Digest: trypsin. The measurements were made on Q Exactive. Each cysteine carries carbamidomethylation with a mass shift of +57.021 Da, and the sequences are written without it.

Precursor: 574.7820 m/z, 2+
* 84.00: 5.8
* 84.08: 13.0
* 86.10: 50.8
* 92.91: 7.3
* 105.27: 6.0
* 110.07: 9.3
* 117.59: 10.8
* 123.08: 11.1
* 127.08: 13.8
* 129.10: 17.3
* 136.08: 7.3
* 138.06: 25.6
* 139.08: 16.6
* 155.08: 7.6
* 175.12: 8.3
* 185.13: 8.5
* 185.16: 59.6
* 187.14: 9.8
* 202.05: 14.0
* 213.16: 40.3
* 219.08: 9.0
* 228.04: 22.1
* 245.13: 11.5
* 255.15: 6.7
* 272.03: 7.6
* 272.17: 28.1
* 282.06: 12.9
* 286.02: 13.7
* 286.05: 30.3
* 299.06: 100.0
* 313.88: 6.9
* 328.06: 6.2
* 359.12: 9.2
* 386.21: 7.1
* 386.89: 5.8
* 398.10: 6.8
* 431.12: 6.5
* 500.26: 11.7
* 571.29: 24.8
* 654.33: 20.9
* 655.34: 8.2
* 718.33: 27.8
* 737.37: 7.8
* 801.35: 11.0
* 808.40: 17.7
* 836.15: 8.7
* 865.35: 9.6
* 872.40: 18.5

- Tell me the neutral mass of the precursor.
  1147.549 Da, calculated as (m/z − 1.00728) × 2.

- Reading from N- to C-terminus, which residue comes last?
  Arginine, written R.

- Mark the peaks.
  y(1) at 175.12; y(2) at 272.17; y(3) at 386.21; y(4) at 500.26; y(5) at 571.29; y(6) at 718.33; b(2) at 213.16; y(2)-NH3 at 255.15; y(6)-CH4SO at 654.33; y(8)-CH4SO at 872.40; a(2) at 185.16; L/I immonium at 86.10

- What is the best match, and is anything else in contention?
  VLAM[Oxidation]M[Oxidation]ANNPR [0.99]